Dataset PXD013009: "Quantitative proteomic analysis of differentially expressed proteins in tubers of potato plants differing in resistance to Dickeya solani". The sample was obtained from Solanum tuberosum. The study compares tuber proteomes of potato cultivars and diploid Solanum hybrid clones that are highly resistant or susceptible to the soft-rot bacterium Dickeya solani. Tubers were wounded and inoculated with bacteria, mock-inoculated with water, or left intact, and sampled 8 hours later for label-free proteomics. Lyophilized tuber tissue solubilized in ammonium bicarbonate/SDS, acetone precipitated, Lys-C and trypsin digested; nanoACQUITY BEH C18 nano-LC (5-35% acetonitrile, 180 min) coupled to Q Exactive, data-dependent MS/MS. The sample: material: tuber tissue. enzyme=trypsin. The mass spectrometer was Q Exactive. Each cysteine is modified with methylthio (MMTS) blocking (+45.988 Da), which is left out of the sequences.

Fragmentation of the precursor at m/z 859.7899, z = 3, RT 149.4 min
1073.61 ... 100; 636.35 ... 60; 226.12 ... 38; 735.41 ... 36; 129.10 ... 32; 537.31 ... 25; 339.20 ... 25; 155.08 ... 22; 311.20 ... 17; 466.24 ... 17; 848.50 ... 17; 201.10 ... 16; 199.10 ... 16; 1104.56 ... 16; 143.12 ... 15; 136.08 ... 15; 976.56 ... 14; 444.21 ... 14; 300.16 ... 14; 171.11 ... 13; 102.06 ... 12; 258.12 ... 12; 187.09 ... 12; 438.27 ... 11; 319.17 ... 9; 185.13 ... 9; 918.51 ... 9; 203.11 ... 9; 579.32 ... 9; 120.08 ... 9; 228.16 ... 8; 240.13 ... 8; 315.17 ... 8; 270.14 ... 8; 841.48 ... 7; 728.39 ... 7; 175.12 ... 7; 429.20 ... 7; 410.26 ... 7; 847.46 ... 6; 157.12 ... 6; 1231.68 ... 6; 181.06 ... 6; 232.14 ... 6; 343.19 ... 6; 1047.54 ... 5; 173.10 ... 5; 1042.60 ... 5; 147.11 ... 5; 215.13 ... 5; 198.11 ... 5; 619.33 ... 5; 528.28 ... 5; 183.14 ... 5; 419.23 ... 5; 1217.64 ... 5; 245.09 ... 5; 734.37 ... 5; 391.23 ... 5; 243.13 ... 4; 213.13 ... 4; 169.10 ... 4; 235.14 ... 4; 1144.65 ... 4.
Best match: VKYVEDIAEGIESAPGALVGLFSGR
Match confidence: high
Modifications: none | Calculated mass: 2576.3486 Da | Precursor error: -0.3 ppm | Bond coverage: 17 of 24 | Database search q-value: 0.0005 | Precursor neutral mass: 2576.348 Da | Order taken from the database: V1-D6, A8-E9, G16-A17
Identified fragments:
175.12	y1+ +R
232.14	y2+ +G
319.17	y3+ +S
466.24	y4+ +F
579.32	y5+ +L
636.35	y6+ +G
735.41	y7+ +V
848.50	y8+ +L
976.56	y10+ +GA
1073.61	y11+ +P
537.31	y11++
1144.65	y12+ +A
1231.68	y13+ +S
734.37	b6+
847.46	b7+ +I
1047.54	b9+ +AE
1104.56	b10+ +G
1217.64	b11+ +I
728.39	y15-H2O++
155.08	int. PG
226.12	int. APG
300.16	int. DIA
339.20	int. PGAL
429.20	int. EDIA
438.27	int. PGALV
102.06	immonium E
120.08	immonium F
136.08	immonium Y